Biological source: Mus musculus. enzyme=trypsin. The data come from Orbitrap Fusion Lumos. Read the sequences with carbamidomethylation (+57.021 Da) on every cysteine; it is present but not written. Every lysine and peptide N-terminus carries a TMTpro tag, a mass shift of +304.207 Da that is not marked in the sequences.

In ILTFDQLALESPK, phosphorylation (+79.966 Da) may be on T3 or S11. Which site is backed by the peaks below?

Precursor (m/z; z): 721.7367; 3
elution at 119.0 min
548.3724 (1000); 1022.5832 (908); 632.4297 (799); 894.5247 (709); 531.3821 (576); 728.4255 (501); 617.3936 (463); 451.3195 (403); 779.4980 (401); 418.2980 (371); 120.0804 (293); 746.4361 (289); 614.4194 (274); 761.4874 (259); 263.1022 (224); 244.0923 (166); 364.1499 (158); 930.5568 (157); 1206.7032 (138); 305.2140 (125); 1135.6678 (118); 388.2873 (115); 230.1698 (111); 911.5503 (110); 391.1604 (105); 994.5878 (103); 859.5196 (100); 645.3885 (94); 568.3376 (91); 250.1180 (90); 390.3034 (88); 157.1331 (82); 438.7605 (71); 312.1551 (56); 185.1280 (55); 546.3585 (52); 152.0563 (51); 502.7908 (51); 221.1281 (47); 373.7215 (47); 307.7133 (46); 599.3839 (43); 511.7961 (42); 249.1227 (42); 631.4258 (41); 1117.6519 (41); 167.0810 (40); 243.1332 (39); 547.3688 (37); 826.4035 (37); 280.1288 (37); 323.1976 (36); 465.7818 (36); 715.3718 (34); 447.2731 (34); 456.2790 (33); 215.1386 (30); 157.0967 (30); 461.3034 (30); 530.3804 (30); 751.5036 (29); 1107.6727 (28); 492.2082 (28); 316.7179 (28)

The observation of b3 at 632.4297, b5 at 894.5247 and b6 at 1022.5832 is consistent with S11 and inconsistent with T3. S11 carries the modification: ILTFDQLALES(+79.97)PK.

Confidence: 0.99
Assignments:
y1 +K	451.3195
y2 +P	548.3724
y3 +S(+79.97)	715.3718
b1 +I	418.2980
b2 +L	531.3821
b3 +T	632.4297
b4 +F	779.4980
b5 +D	894.5247
b6 +Q	1022.5832
b7 +L	1135.6678
b8 +A	1206.7032
y3-H3PO4	617.3936
y4-H3PO4	746.4361
y4-H2O	826.4035
y4-H3PO4^2+	373.7215
y5-H3PO4	859.5196
y6-H3PO4	930.5568
y6-H3PO4^2+	465.7818
b3-H2O	614.4194
b4-H2O	761.4874
b7-H2O	1117.6519
a1	390.3034
a4	751.5036
a6	994.5878
a7	1107.6727
int(LA-CO)	157.1331
int(LA)	185.1280
int(LT)	215.1386
int(TF-CO)	221.1281
int(LE)	243.1332
int(DQ)	244.0923
int(TF)	249.1227
int(FD)	263.1022
int(TFD)	364.1499
int(FDQ)	391.1604
int(TFDQ)	492.2082
F immonium	120.0804
intact tag	305.2140